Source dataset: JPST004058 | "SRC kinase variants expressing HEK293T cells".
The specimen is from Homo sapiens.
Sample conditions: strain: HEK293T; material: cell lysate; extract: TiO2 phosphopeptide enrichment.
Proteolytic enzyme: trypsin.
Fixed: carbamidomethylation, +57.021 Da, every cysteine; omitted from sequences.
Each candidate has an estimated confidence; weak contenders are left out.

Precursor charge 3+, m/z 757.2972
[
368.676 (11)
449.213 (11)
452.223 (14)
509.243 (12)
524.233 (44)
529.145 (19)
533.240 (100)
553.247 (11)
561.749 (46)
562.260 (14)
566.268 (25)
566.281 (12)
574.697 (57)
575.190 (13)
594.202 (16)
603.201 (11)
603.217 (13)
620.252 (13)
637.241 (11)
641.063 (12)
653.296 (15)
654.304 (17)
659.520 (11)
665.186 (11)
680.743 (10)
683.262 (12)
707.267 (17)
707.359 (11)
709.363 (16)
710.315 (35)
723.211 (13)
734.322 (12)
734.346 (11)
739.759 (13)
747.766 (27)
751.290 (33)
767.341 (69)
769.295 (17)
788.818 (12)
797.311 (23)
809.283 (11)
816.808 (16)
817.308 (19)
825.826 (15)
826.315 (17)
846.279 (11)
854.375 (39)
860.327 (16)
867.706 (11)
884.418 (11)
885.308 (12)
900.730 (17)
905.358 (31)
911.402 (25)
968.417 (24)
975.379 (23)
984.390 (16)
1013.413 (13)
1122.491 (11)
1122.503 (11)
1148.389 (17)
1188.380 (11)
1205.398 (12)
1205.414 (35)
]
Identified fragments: 452.223: y4, 509.243: y5, 566.268: y6, 653.296: y7, 710.315: y8, 767.341: y9, 854.375: y10, 911.402: y11, 968.417: y12, 533.240: y13^2, 1122.491: y14, 561.749: y14^2, 683.262: y15^2, 797.311: y18^2, 825.826: y19^2, 984.390: y22^2, 620.252: b6, 905.358: b10, 1148.389: b11, 1205.414: b12, 524.233: y13-H2O^2, 553.247: y14-NH3^2, 816.808: y19-H2O^2, 817.308: y19-NH3^2, 975.379: y22-H2O^2, 603.217: b6-NH3, 1188.380: b12-NH3, 751.290: prec-H2O^3
Putative IDs:
1. NMGGPYGGGNY[Phospho]GPGGSGGSGGYGGR, confident, 99%
Formula: C90H129N30O36PS; Theoretical neutral mass: 2268.8644 Da; Intensity explained: 59%; Bond coverage: 15 of 24; From protein: Heterogeneous nuclear ribonucleoproteins A2/B1 (HNRNPA2B1, P22626); Neutral mass: 2268.870 Da; Order not shown by the fragments: N1-G3, G4-Y6, G8-N10, Y22-R25